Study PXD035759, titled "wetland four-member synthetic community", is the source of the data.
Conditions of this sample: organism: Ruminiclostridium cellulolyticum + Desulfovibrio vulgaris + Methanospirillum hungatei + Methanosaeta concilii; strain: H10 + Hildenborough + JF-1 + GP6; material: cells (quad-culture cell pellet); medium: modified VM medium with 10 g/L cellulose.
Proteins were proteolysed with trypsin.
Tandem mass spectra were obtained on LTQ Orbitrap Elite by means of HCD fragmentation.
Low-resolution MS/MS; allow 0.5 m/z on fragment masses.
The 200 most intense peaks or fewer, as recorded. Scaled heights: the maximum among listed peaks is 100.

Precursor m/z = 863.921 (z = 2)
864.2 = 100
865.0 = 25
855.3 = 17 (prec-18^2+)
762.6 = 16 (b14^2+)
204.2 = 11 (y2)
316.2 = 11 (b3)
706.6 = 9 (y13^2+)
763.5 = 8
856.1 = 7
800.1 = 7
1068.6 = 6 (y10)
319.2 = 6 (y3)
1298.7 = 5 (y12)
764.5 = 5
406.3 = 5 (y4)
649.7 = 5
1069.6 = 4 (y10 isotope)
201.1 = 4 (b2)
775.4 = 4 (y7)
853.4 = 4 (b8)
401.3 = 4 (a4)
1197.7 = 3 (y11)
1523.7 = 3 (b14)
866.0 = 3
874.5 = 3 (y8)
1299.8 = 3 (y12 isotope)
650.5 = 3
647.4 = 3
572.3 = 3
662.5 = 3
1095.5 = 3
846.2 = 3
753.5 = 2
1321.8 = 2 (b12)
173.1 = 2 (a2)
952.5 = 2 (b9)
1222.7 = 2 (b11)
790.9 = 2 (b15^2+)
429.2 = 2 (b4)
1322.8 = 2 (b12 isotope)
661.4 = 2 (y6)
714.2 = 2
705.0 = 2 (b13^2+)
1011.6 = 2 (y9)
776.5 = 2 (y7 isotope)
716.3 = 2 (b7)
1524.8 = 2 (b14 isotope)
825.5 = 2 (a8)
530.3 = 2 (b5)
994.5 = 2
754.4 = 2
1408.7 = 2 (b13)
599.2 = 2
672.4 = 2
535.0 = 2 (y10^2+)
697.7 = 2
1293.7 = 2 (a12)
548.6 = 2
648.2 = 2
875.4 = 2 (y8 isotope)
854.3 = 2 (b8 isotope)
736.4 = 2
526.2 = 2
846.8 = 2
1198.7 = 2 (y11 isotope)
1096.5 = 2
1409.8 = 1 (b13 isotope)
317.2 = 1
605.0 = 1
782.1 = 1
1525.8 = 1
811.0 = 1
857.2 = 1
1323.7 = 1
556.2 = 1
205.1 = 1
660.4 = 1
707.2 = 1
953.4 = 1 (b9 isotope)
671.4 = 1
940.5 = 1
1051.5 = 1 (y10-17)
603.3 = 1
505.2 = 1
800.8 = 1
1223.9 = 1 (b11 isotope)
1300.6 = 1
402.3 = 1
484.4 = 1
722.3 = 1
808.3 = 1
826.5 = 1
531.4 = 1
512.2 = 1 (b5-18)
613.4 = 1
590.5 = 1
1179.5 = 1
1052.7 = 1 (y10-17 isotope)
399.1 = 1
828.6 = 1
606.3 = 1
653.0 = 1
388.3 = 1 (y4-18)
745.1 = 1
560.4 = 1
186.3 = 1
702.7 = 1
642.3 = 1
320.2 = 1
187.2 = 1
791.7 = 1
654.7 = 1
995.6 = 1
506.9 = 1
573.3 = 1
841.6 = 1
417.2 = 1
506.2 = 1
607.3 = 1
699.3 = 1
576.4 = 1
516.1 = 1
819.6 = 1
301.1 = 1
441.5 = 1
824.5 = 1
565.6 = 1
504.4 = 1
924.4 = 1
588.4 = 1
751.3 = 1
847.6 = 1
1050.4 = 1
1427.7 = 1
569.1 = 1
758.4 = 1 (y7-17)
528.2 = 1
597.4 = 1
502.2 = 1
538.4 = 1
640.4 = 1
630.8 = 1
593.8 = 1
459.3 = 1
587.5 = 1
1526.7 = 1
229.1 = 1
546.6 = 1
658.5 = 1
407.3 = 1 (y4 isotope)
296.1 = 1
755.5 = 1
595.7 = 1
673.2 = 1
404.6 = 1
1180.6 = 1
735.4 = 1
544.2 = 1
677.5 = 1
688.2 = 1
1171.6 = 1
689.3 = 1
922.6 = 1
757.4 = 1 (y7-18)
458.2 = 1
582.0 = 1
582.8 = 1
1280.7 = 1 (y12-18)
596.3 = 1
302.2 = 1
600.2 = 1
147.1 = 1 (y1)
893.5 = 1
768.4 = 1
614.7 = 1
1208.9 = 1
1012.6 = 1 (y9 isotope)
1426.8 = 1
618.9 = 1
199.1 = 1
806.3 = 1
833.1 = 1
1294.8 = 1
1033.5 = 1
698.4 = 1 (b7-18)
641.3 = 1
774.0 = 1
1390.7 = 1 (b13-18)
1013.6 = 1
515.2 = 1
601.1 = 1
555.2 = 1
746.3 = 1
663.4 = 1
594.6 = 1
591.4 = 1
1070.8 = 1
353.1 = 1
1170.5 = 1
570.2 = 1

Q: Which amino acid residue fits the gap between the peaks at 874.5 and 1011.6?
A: The peaks are 137.1 apart, matching histidine (H) with residue mass 137.1.

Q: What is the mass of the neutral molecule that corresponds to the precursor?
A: Subtract 1.00728 from the m/z and multiply the result by 2: 1725.827 Da.

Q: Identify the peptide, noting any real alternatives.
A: AEDITEGHVNRVSDGK (firm, 99%)

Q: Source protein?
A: Major tropism determinant N-terminal domain-containing protein (Ccel_1095, B8HZV4, Ruminiclostridium cellulolyticum), residues 115 to 130.

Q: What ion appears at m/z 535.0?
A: It is y10^2+ at m/z 535.0: the last 10 residues (GHVNRVSDGK), charge 2+.

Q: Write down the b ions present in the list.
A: b2, b3, b4, b5, b7, b8, b9, b11, b12, b13, b14 and b15.